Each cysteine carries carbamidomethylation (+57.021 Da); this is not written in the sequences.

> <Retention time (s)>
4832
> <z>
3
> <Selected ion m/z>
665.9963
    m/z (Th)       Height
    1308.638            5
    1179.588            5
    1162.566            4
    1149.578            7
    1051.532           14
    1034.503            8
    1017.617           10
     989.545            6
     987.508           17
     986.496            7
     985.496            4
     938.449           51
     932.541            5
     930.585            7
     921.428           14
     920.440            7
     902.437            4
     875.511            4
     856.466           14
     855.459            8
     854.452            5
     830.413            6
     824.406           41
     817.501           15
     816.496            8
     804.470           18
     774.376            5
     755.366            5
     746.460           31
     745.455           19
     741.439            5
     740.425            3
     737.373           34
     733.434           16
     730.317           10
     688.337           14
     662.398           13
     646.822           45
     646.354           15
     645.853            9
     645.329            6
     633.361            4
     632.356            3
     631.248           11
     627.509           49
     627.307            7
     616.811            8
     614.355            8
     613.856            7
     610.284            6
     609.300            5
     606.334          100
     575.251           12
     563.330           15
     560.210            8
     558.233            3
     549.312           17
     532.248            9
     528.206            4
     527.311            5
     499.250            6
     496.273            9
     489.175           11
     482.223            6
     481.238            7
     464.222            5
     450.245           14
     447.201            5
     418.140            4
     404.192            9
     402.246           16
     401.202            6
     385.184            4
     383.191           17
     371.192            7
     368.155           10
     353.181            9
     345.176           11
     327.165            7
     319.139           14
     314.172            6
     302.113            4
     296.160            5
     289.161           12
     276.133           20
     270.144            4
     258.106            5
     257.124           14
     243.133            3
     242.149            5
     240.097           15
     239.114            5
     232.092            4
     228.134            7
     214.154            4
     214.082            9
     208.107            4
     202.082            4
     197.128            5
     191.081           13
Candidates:
  (carb)-FQQQLEQLNSMGFINR (confidence 99%)
Monoisotopic mass: 1994.9632 Da; Mass error: +1.9 ppm; Intensity explained: 38%; From protein: Ubiquilin-4 (UBQLN4, Q9NRR5); Location: 559-574; Measured neutral mass: 1994.967 Da; Order not fixed by the main ion series: N15-R16
Fragment assignments:
289.161  y2
402.246  y3
549.312  y4
606.334  y5
737.373  y6
824.406  y7
938.449  y8
1051.532  y9
1179.588  y10
1308.638  y11
191.081  b1
319.139  b2
447.201  b3
575.251  b4
688.337  b5
404.192  y7-NH3++
920.440  y8-H2O
921.428  y8-NH3
1034.503  y9-NH3
1162.566  y10-NH3
830.413  y14-H2O++
302.113  b2-NH3
558.233  b4-NH3
353.181  QLE-H2O internal
371.192  QLE internal
385.184  QQQ internal
499.250  QQLE internal

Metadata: Sample from Homo sapiens. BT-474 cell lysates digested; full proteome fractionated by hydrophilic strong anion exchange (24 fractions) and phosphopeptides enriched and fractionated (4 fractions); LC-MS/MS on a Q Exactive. Conditions of this sample: strain: BT-474; material: cultured breast cancer cells; extract: full proteome, hydrophilic strong anion exchange fractionation; fraction: 6. Peptides were produced with trypsin as the protease. Fragmentation type: HCD.